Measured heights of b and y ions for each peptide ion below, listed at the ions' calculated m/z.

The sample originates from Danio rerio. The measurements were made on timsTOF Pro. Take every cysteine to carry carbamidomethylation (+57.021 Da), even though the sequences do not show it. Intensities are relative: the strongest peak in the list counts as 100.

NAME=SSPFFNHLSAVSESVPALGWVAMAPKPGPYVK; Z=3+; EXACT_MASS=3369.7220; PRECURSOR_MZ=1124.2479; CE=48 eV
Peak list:
mass:478.782, intensity:45, ann:y9(2+)
mass:566.261, intensity:100, ann:b5
mass:579.821, intensity:75, ann:y11(2+)
mass:629.355, intensity:84, ann:y12(2+)
mass:660.372, intensity:30, ann:y6
mass:680.304, intensity:24, ann:b6
mass:722.394, intensity:33, ann:y13(2+)
mass:750.905, intensity:41, ann:y14(2+)
mass:795.383, intensity:68, ann:b15(2+)
mass:817.363, intensity:33, ann:b7
mass:885.519, intensity:11, ann:y8
mass:891.492, intensity:10, ann:y17(2+)
mass:930.447, intensity:47, ann:b8
mass:935.970, intensity:28, ann:b18(2+)
mass:956.556, intensity:33, ann:y9
mass:964.481, intensity:13, ann:b19(2+)
mass:984.542, intensity:62, ann:y19(2+)
mass:1017.479, intensity:18, ann:b9
mass:1049.064, intensity:52, ann:y20(2+)
mass:1057.521, intensity:66, ann:b20(2+)
mass:1087.597, intensity:25, ann:y10
mass:1158.634, intensity:21, ann:y11
mass:1187.584, intensity:10, ann:b11
mass:1257.702, intensity:37, ann:y12

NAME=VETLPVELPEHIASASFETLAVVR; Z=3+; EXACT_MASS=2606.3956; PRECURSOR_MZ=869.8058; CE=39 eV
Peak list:
mass:222.650, intensity:1, ann:y4(2+)
mass:229.118, intensity:10, ann:b2
mass:274.187, intensity:3, ann:y2
mass:329.716, intensity:1, ann:y6(2+)
mass:330.166, intensity:50, ann:b3
mass:373.256, intensity:1, ann:y3
mass:394.237, intensity:1, ann:y7(2+)
mass:443.250, intensity:8, ann:b4
mass:444.293, intensity:8, ann:y4
mass:467.771, intensity:1, ann:y8(2+)
mass:511.287, intensity:1, ann:y9(2+)
mass:540.303, intensity:2, ann:b5
mass:546.806, intensity:1, ann:y10(2+)
mass:557.377, intensity:6, ann:y5
mass:590.322, intensity:1, ann:y11(2+)
mass:622.830, intensity:1, ann:b11(2+)
mass:639.371, intensity:2, ann:b6
mass:658.425, intensity:5, ann:y6
mass:679.372, intensity:1, ann:b12(2+)
mass:682.383, intensity:1, ann:y13(2+)
mass:714.890, intensity:1, ann:b13(2+)
mass:750.912, intensity:2, ann:y14(2+)
mass:758.406, intensity:1, ann:b14(2+)
mass:768.414, intensity:2, ann:b7
mass:787.467, intensity:5, ann:y7
mass:793.925, intensity:2, ann:b15(2+)
mass:815.433, intensity:2, ann:y15(2+)
mass:837.441, intensity:2, ann:b16(2+)
mass:863.960, intensity:18, ann:y16(2+)
mass:881.498, intensity:1, ann:b8
mass:910.975, intensity:1, ann:b17(2+)
mass:920.502, intensity:7, ann:y17(2+)
mass:934.536, intensity:1, ann:y8
mass:975.496, intensity:1, ann:b18(2+)
mass:978.551, intensity:1, ann:b9
mass:985.023, intensity:1, ann:y18(2+)
mass:1021.568, intensity:9, ann:y9
mass:1026.020, intensity:1, ann:b19(2+)
mass:1034.557, intensity:3, ann:y19(2+)
mass:1082.562, intensity:1, ann:b20(2+)
mass:1083.084, intensity:100, ann:y20(2+)
mass:1092.605, intensity:2, ann:y10
mass:1139.626, intensity:1, ann:y21(2+)
mass:1179.637, intensity:1, ann:y11
mass:1190.150, intensity:3, ann:y22(2+)
mass:1244.652, intensity:1, ann:b11
mass:1250.674, intensity:2, ann:y12
mass:1254.671, intensity:1, ann:y23(2+)
mass:1363.758, intensity:1, ann:y13
mass:1428.773, intensity:1, ann:b13
mass:1500.817, intensity:1, ann:y14

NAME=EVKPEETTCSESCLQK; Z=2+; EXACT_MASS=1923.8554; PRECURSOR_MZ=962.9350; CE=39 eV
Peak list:
mass:357.213, intensity:64, ann:b3
mass:388.255, intensity:64, ann:y3
mass:454.266, intensity:36, ann:b4
mass:548.286, intensity:15, ann:y4
mass:583.309, intensity:18, ann:b5
mass:635.318, intensity:100, ann:y5
mass:712.351, intensity:66, ann:b6
mass:764.361, intensity:13, ann:y6
mass:813.399, intensity:16, ann:b7
mass:851.393, intensity:34, ann:y7
mass:1011.423, intensity:51, ann:y8
mass:1112.471, intensity:13, ann:y9

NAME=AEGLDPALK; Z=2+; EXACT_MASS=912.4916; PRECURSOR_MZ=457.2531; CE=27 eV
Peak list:
mass:201.087, intensity:39, ann:b2
mass:258.108, intensity:81, ann:b3
mass:260.197, intensity:77, ann:y2
mass:543.314, intensity:33, ann:y5
mass:583.272, intensity:18, ann:b6
mass:654.309, intensity:53, ann:b7
mass:656.398, intensity:88, ann:y6
mass:713.419, intensity:100, ann:y7
mass:842.462, intensity:19, ann:y8